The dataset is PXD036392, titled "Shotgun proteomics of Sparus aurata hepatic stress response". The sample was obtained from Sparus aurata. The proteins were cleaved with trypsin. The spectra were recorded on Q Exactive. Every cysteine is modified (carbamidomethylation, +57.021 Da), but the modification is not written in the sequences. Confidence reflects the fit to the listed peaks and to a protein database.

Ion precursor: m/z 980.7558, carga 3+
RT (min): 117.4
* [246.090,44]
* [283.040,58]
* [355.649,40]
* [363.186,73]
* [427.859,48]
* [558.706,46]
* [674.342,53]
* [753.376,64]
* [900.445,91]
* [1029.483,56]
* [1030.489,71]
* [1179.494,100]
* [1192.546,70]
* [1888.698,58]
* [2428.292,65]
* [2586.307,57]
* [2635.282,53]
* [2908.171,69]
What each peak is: 363.186 y3, 753.376 y6, 900.445 y7, 1029.483 y8, 1192.546 y9, 246.090 b2, 1179.494 b10, 1030.489 y8+i
Peptide matches:
* NMKPTSFEDEYYDQYEFYNLTDK (confidence 0.90)
Mods: none
Monoisotopic mass: 2939.2484 Da
Mass error: -1.0 ppm
Matched intensity: 51%
Taxon: Sparus aurata